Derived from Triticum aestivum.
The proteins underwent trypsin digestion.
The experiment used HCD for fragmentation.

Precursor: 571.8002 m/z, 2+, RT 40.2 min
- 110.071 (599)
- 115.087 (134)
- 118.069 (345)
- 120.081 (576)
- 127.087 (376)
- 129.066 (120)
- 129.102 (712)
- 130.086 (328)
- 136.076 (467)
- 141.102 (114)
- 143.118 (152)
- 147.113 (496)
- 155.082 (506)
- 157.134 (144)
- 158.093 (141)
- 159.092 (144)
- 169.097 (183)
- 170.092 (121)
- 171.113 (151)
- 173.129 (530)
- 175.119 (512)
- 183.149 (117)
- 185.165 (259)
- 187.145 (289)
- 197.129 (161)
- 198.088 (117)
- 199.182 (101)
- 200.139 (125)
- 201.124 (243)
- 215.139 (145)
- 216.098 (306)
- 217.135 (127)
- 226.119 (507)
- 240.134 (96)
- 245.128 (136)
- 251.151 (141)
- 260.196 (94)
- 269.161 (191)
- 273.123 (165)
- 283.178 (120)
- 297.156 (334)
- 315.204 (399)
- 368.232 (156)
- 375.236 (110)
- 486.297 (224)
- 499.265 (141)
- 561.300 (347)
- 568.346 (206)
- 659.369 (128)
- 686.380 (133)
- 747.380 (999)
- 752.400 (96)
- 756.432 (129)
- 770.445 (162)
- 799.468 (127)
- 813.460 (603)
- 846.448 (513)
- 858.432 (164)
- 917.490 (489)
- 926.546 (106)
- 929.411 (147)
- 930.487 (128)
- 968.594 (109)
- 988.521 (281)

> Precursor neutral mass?
That works out to 1141.586 Da: (m/z − 1.00728) × 2.

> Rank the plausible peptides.
GPAAVWGELSR [near certain]

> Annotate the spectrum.
127.087 -> a2 | 155.082 -> b2 | 158.093 -> y1-NH3 | 159.092 -> immonium W | 175.119 -> y1 | 226.119 -> b3 | 240.134 -> int PAA | 245.128 -> y2-NH3 | 269.161 -> a4 | 297.156 -> b4 | 375.236 -> y3 | 561.300 -> y5 | 747.380 -> y6 | 846.448 -> y7 | 917.490 -> y8 | 988.521 -> y9